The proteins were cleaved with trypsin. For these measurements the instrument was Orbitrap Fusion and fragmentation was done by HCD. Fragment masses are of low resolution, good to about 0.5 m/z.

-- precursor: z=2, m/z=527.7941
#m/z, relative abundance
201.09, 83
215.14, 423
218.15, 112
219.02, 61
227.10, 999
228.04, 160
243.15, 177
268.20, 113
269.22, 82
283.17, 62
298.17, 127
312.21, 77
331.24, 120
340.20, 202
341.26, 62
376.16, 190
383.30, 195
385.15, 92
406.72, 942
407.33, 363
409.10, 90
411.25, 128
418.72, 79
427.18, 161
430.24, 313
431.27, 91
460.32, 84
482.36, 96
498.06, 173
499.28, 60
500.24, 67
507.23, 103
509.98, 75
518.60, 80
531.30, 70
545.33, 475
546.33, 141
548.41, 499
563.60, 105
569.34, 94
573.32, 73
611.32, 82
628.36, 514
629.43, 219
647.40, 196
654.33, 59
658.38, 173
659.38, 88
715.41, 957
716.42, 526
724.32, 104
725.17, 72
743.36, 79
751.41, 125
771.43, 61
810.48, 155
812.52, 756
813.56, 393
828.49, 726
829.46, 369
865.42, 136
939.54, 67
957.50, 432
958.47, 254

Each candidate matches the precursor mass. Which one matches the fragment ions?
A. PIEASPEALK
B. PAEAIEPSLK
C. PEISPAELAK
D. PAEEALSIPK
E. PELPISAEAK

Answer: C

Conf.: confident, 99%
Labelled peaks: 201.09 (y2-NH3); 218.15 (y2); 227.10 (b2); 312.21 (a3); 331.24 (y3); 340.20 (b3); 427.18 (b4); 460.32 (y4); 531.30 (y5); 611.32 (y6-NH3); 628.36 (y6); 629.43 (y6 13C); 715.41 (y7); 716.42 (y7 13C); 724.32 (b7); 810.48 (y8-H2O); 828.49 (y8); 829.46 (y8 13C); 939.54 (y9-H2O); 957.50 (y9); 958.47 (y9 13C)